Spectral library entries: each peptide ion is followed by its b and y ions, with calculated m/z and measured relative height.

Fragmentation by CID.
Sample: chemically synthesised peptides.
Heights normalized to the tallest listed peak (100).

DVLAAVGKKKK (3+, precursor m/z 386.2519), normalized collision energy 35
138.108 1 y2²⁺
147.113 17 y1
202.155 3 y3²⁺
215.103 18 b2
266.202 2 y4²⁺
275.208 3 y2
328.187 24 b3
344.247 14 y6²⁺
377.727 52 b8²⁺
399.224 5 b4
403.303 2 y3
415.285 32 y8²⁺
470.261 5 b5
471.827 100 y9²⁺
505.821 16 b10²⁺
521.361 11 y10²⁺
531.398 3 y4
569.329 3 b6
588.419 13 y5
626.351 12 b7
687.488 1 y6
754.446 1 b8
758.525 1 y7
829.562 1 y8
882.541 1 b9

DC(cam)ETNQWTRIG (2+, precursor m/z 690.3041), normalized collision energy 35
276.065 4 b2
345.224 8 y3
405.107 4 b3
446.272 10 y4
488.254 2 y8²⁺
506.155 4 b4
552.775 2 y9²⁺
596.246 50 b9²⁺
632.352 25 y5
632.791 25 y10²⁺
652.788 100 b10²⁺
748.257 5 b6
760.410 4 y6
874.453 6 y7
934.336 12 b7
975.501 4 y8
1035.384 5 b8
1104.543 3 y9
1191.485 8 b9
1264.574 1 y10

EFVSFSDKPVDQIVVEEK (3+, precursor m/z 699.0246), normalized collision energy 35
203.103 1 y3²⁺
276.155 4 y2
277.118 5 b2
302.171 1 y5²⁺
376.187 2 b3
405.198 4 y3
463.219 3 b4
470.724 1 b8²⁺
480.256 5 y8²⁺
504.266 24 y4
519.251 5 b9²⁺
529.790 4 y9²⁺
568.785 6 b10²⁺
578.316 10 y10²⁺
603.335 44 y5
610.287 8 b5
626.298 6 b11²⁺
642.364 15 y11²⁺
690.328 100 b12²⁺
699.877 1 y12²⁺
716.419 17 y6
746.870 12 b13²⁺
796.404 4 b14²⁺
844.477 7 y7
845.938 7 b15²⁺
909.978 13 y16²⁺
910.459 19 b16²⁺
940.441 63 b8
959.504 5 y8
974.981 2 b17²⁺
983.512 1 y17²⁺
1037.494 3 b9
1058.573 4 y9
1136.562 3 b10
1155.626 3 y10
1251.589 1 b11
1283.721 1 y11

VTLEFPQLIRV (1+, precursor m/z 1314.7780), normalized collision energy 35
387.271 1 y3
443.250 1 b4
500.355 1 y4
590.318 1 b5
628.414 1 y5
687.371 1 b6
725.467 7 y6
815.430 1 b7
872.535 63 y7
928.514 2 b8
1001.578 2 y8
1041.598 2 b9
1114.662 3 y9
1197.699 15 b10
1215.710 100 y10

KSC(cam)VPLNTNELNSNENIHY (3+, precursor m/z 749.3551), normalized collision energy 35
216.134 1 b2
238.120 1 b4²⁺
319.140 29 y2
338.158 2 y5²⁺
343.189 3 b6²⁺
376.165 3 b3
395.180 2 y6²⁺
400.210 4 b7²⁺
432.224 7 y3
438.696 3 y7²⁺
475.233 100 b4
495.717 10 y8²⁺
546.267 32 y4
552.259 25 y9²⁺
572.277 57 b10²⁺
572.286 57 b5
616.781 12 y10²⁺
628.819 66 b11²⁺
673.802 17 y11²⁺
675.310 26 y5
685.370 37 b6
685.840 61 b12²⁺
724.326 19 y12²⁺
729.356 44 b13²⁺
781.348 21 y13²⁺
786.378 18 b14²⁺
789.353 36 y6
799.413 16 b7
837.890 3 y14²⁺
850.899 39 b15²⁺
876.385 56 y7
886.416 100 y15²⁺
900.461 18 b8
907.921 15 b16²⁺
964.463 50 b17²⁺
990.428 93 y8
1014.504 11 b9
1032.992 11 b18²⁺
1059.481 15 y18²⁺
1103.512 24 y9
1143.546 23 b10
1232.554 5 y10
1256.630 19 b11
1346.597 1 y11
1370.673 5 b12
1457.705 1 b13

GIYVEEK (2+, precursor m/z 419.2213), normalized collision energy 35
147.113 1 y1
171.113 21 b2
276.155 2 y2
334.169 19 y5²⁺
334.176 19 b3
405.198 7 y3
433.245 3 b4
504.266 13 y4
562.287 2 b5
667.330 100 y5
691.330 1 b6

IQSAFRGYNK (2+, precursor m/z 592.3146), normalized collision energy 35
242.150 17 b2
261.156 5 y2
319.174 1 y5²⁺
329.182 5 b3
352.198 1 b6²⁺
392.709 1 y6²⁺
400.219 1 b4
424.219 1 y3
428.227 1 y7²⁺
462.240 4 b8²⁺
471.743 21 y8²⁺
481.241 7 y4
519.262 7 b9²⁺
535.773 38 y9²⁺
547.287 4 b5
637.342 6 y5
703.389 7 b6
760.410 2 b7
784.410 13 y6
855.447 13 y7
923.473 16 b8
942.479 100 y8
1037.516 21 b9
1070.538 3 y9

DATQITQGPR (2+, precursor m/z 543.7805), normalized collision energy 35
175.119 1 y1
187.071 3 b2
272.172 15 y2
279.653 1 y5²⁺
288.119 12 b3
329.193 73 y3
336.195 1 y6²⁺
400.225 10 y7²⁺
416.178 15 b4
450.749 65 y8²⁺
457.252 26 y4
486.267 3 y9²⁺
529.262 61 b5
558.299 100 y5
630.309 18 b6
671.383 51 y6
758.368 40 b7
799.442 25 y7
815.389 14 b8
900.490 5 y8
912.442 1 b9

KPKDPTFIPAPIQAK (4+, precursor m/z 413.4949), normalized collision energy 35
147.113 1 y1
157.097 1 b4³⁺
173.608 1 y3²⁺
189.448 1 b5³⁺
218.150 1 y2
226.155 1 b2
230.150 1 y4²⁺
235.142 1 b4²⁺
272.153 1 b7³⁺
278.676 98 y5²⁺
309.848 1 b8³⁺
314.195 1 y6²⁺
334.192 1 b6²⁺
342.199 54 b9³⁺
346.208 4 y3
354.250 1 b3
362.721 4 y7²⁺
365.878 14 b10³⁺
398.229 5 b11³⁺
407.727 1 b7²⁺
435.924 1 b12³⁺
459.293 8 y4
464.269 100 b8²⁺
469.277 1 b4
478.610 1 b13³⁺
492.797 1 y9²⁺
502.289 1 b14³⁺
508.292 1 y14³⁺
512.795 15 b9²⁺
543.321 1 y10²⁺
548.313 76 b10²⁺
556.345 54 y5
566.330 1 b5
591.848 1 y11²⁺
596.840 1 b11²⁺
627.382 1 y6
653.382 1 b12²⁺
667.377 1 b6
713.409 1 y13²⁺
717.411 1 b13²⁺
724.435 1 y7
814.446 1 b7
837.519 1 y8
927.530 1 b8
984.588 1 y9

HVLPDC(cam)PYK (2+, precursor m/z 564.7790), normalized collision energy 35
224.139 1 b4²⁺
237.135 39 b2
281.653 1 b5²⁺
284.133 1 y4²⁺
310.176 2 y2
350.219 17 b3
361.668 1 b6²⁺
390.173 1 y6²⁺
407.229 5 y3
410.195 1 b7²⁺
446.715 1 y7²⁺
447.271 1 b4
496.250 1 y8²⁺
567.260 1 y4
682.286 1 y5
722.329 5 b6
779.339 47 y6
819.382 1 b7
892.423 100 y7
982.445 3 b8
991.492 15 y8

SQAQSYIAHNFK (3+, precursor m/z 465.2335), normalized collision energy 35
147.113 1 y1
216.098 100 b2
273.145 4 y4²⁺
287.135 18 b3
294.181 3 y2
308.664 8 y5²⁺
365.206 11 y6²⁺
408.224 8 y3
415.194 4 b4
446.737 6 y7²⁺
490.253 32 y8²⁺
493.738 2 b9²⁺
502.226 3 b5
545.283 58 y4
550.760 2 b10²⁺
554.283 55 y9²⁺
616.320 36 y5
624.294 2 b11²⁺
653.831 13 y11²⁺
665.289 11 b6
729.404 13 y6
778.373 3 b7
849.410 1 b8
892.468 3 y7
979.500 9 y8
986.469 1 b9

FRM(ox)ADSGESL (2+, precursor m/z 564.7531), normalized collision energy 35
219.134 32 y2
304.177 3 b2
319.142 1 b5²⁺
348.177 1 y3
391.169 1 b7²⁺
405.198 2 y4
451.212 2 b3
455.690 16 b8²⁺
491.219 8 y9²⁺
492.230 10 y5
499.206 100 b9²⁺
522.249 6 b4
607.257 3 y6
637.276 17 b5
678.294 1 y7
724.308 9 b6
781.330 6 b7
825.329 3 y8
910.372 71 b8
981.431 1 y9
997.404 9 b9